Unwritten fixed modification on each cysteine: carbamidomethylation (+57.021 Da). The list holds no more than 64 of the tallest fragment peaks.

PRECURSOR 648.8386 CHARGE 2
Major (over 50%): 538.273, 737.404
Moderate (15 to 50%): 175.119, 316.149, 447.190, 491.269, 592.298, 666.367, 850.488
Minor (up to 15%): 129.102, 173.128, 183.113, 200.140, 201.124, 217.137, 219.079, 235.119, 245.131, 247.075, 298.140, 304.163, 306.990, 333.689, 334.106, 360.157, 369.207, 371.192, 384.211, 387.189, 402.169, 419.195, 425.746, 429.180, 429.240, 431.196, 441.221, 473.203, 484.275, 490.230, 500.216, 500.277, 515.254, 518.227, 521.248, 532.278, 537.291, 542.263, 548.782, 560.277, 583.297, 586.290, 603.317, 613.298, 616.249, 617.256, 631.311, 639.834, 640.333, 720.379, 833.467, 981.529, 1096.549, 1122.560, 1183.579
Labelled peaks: {"175.119": "y1 +R", "304.163": "y2 +Q(+0.98)", "441.221": "y3 +H", "538.273": "y4 +P", "666.367": "y5 +K", "333.689": "y5²⁺", "737.404": "y6 +A", "369.207": "y6²⁺", "850.488": "y7 +L", "425.746": "y7²⁺", "981.529": "y8 +M", "491.269": "y8²⁺", "1096.549": "y9 +D", "548.782": "y9²⁺", "1183.579": "y10 +S", "592.298": "y10²⁺", "201.124": "b2 +LS", "316.149": "b3 +D", "447.190": "b4 +M", "560.277": "b5 +L", "631.311": "b6 +A", "1122.560": "b10", "521.248": "y4-NH3", "720.379": "y6-NH3", "833.467": "y7-NH3", "583.297": "y10-H2O²⁺", "183.113": "b2-H2O", "298.140": "b3-H2O", "429.180": "b4-H2O", "542.263": "b5-H2O", "613.298": "b6-H2O", "173.128": "a2", "419.195": "a4", "532.278": "a5", "603.317": "a6", "639.834": "precursor-H2O²⁺", "640.333": "precursor-NH3²⁺", "200.140": "internal AK", "217.137": "internal ML-CO", "219.079": "internal DM-CO", "235.119": "internal PH", "245.131": "internal ML", "247.075": "internal DM", "334.106": "internal SDM", "360.157": "internal DML", "431.196": "internal DMLA"}
Call: LSDMLAKPHQ(+0.98)R, probability 99%
Theoretical neutral mass: 1295.6656 Da
Bond coverage: 10 of 10
From protein: Pleckstrin homology domain-containing family G member 5 (PLEKHG5, O94827)
Protein's organism: Homo sapiens
Observed mass: 1295.663 Da
Order taken from the database: none

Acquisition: Material from Homo sapiens was analysed. Digest: trypsin. Precursor fragmentation: HCD.